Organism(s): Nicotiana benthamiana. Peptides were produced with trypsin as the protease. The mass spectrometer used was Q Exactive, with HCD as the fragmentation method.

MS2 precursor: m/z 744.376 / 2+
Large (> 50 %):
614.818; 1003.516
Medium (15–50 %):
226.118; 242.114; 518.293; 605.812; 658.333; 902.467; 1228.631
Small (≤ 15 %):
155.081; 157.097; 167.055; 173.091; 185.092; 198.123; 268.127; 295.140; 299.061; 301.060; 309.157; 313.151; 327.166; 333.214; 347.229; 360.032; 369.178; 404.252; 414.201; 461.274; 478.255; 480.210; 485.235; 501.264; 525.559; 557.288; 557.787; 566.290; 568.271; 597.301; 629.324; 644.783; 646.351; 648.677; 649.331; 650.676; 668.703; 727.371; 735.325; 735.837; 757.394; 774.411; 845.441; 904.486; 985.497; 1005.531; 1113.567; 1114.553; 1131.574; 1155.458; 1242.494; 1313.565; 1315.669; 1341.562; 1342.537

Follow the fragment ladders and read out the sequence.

The uncharged mass of the precursor at m/z 744.376 (2+) is 1486.737 Da.

Reading the y ions from the C-terminus, with water plus a proton (19.018) as the start:
y(n) 347.229: +328.211 = a gap of unknown composition
y(n) 404.252: +57.023 = G
y(n) 461.274: +57.022 = G
y(n) 518.293: +57.019 = G
y(n) 646.351: +128.058 = Q
y(n) 774.411: +128.060 = Q
y(n) 845.441: +71.030 = A
y(n) 902.467: +57.026 = G
y(n) 1003.516: +101.049 = T
y(n) 1131.574: +128.058 = Q
y(n) 1228.631: +97.057 = P
y(n) 1315.669: +87.038 = S
Mass difference, last y ion to MH+: 172.08 = a mass that would fit A + T

With a proton (1.007) as the starting point, the b ladder from the N-terminus reads:
b2 173.091: +172.084 = a mass that would fit A + T
b(n) 485.235: +312.144 = a gap of unknown composition

Result: [172.084]SPQTGAQQGGG[328.211], incomplete where a mass is shown.

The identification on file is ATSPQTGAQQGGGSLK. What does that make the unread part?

- AT: calculated 172.085, observed 172.084
- SLK: calculated 328.211, observed 328.211
Calculated mass 1486.738 Da; observed 1486.737 Da.

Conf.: 99%
Fragment ions: y3+ = 347.229 | y4+ = 404.252 | y5+ = 461.274 | y6+ = 518.293 | y7+ = 646.351 | y8+ = 774.411 | y9+ = 845.441 | y10+ = 902.467 | y11+ = 1003.516 | y12+ = 1131.574 | y12++ = 566.290 | y13+ = 1228.631 | y13++ = 614.818 | y14+ = 1315.669 | y14++ = 658.333 | b2+ = 173.091 | b5+ = 485.235 | y6-NH3+ = 501.264 | y7-NH3+ = 629.324 | y11-H2O+ = 985.497 | y12-H2O+ = 1113.567 | y12-NH3+ = 1114.553 | y12-H2O++ = 557.288 | y13-H2O++ = 605.812 | y14-H2O++ = 649.331 | b2-H2O+ = 155.081 | b3-H2O+ = 242.114 | b6-H2O+ = 568.271 | internal SP-CO = 157.097 | internal SP = 185.092 | internal PQ-CO = 198.123 | internal PQ = 226.118 | internal SPQ-H2O = 295.140 | internal PQT-H2O = 309.157 | internal SPQ = 313.151 | internal PQT = 327.166 | internal TSPQ = 414.201 | y12-H2O++ iso1 = 557.787